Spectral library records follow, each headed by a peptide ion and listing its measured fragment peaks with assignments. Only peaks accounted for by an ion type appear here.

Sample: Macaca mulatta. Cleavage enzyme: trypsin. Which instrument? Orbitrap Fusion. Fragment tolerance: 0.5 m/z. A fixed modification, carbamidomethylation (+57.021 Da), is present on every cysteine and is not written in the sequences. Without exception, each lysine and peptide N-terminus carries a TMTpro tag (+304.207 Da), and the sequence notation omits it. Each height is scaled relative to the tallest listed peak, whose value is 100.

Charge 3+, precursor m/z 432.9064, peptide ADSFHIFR
<pre>
• 175.19|6 y1
• 286.70|43 y4²⁺
• 322.20|22 y2
• 376.32|3 b1
• 403.74|83 y6²⁺
• 418.23|12 y3-NH3
• 426.91|32 precursor-H2O³⁺
• 435.28|7 y3
• 488.25|11 b6²⁺
• 491.28|100 b2
• 560.34|13 b3-H2O
• 561.32|5 b3-H2O+i
• 561.85|7 b7²⁺
• 572.35|58 y4
• 578.36|39 b3
• 579.33|7 b3+i
• 707.38|10 b4-H2O
• 708.41|3 b4-H2O+i
• 719.46|4 y5
• 725.46|77 b4
• 726.43|25 b4+i
• 806.39|2 y6
• 921.43|2 y7
</pre>
Estimated confidence: very strong, 99%